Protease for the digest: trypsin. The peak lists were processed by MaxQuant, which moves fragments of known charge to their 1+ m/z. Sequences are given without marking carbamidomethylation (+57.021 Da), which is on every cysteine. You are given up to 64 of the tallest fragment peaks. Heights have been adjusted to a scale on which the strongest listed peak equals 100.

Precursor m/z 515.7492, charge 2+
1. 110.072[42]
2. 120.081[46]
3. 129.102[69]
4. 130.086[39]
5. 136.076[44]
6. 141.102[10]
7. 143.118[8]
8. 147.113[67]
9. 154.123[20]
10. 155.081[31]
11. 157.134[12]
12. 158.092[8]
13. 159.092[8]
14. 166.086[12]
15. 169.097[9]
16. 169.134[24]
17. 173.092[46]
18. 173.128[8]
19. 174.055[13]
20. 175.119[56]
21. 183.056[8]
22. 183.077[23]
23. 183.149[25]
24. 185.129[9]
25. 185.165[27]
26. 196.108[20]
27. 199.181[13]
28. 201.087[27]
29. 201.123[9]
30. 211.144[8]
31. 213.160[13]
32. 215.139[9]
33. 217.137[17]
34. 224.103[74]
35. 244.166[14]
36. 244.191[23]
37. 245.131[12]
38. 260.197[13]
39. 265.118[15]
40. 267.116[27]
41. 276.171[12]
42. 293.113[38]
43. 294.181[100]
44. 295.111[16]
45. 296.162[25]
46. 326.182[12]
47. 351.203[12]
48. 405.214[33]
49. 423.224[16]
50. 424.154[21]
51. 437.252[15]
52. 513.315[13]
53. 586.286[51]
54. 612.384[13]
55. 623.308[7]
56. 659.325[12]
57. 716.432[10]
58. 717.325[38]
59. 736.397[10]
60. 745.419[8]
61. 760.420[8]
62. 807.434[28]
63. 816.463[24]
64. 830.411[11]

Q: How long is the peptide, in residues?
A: The peptide is 8 residues long.

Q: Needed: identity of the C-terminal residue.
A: Lysine, K.

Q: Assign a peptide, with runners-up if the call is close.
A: {"EALMYEFK": 0.99}

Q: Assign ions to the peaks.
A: y1 = 147.11; y2 = 294.18; y3 = 423.22; y4 = 586.29; y5 = 717.33; y6 = 830.41; b2 = 201.09; y1-H2O = 129.10; y1-NH3 = 130.09; y2-H2O = 276.17; y3-H2O = 405.21; b2-H2O = 183.08; b3-H2O = 296.16; a2 = 173.09; internal MYE = 424.15; imm F = 120.08; imm Y = 136.08

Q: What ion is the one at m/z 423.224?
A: Identity of m/z 423.224: y3 - the last 3 residues (EFK), charge 1+.

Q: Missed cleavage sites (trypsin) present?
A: Zero.